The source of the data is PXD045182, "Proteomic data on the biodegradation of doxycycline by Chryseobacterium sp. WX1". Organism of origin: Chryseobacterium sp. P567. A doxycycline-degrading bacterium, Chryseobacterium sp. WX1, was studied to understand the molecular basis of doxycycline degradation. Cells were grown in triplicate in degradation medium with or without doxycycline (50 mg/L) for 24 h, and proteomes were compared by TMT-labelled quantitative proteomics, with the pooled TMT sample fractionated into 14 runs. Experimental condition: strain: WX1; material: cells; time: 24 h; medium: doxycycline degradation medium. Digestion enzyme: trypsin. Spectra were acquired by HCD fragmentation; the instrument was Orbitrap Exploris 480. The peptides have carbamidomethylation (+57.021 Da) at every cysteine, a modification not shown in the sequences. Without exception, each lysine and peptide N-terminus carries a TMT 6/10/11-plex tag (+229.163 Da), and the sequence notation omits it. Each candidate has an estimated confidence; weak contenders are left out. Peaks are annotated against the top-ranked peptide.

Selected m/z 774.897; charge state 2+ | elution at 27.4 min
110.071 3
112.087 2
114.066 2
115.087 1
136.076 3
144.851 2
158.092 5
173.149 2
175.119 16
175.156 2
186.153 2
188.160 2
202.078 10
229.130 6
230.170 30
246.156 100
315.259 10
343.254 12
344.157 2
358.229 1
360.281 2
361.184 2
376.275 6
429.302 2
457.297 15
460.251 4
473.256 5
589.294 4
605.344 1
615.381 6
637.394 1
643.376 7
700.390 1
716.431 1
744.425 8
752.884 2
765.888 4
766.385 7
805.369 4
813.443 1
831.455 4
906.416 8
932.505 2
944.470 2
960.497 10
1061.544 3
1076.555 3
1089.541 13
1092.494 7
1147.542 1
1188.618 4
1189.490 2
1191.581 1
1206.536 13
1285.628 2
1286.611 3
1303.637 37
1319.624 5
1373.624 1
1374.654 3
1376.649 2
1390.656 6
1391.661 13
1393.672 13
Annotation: 175.119 [y1 +R] | 246.156 [y2 +A] | 361.184 [y3 +D] | 460.251 [y4 +V] | 589.294 [y5 +E] | 805.369 [y7 +SE] | 906.416 [y8 +T] | 1092.494 [y9 +W] | 1206.536 [y10 +N] | 343.254 [b1 +L] | 457.297 [b2 +N] | 643.376 [b3 +W] | 744.425 [b4 +T] | 831.455 [b5 +S] | 960.497 [b6 +E] | 1089.541 [b7 +E] | 1188.618 [b8 +V] | 1303.637 [b9 +D] | 158.092 [y1-NH3] | 229.130 [y2-NH3] | 344.157 [y3-NH3] | 813.443 [b5-H2O] | 1285.628 [b9-H2O] | 1286.611 [b9-NH3] | 315.259 [a1] | 429.302 [a2] | 615.381 [a3] | 716.431 [a4] | 932.505 [a6] | 1061.544 [a7] | 765.888 [precursor-H2O²⁺] | 766.385 [precursor-NH3²⁺] | 112.087 [imm(R-NH3)] | 230.170 [tag ion]
Possible identities:
- LNWTSEEVDAR (prob. 99%)
Elemental formula: C64[13C]4H106N17[15N]O23
Theoretical neutral mass: 1547.7783 Da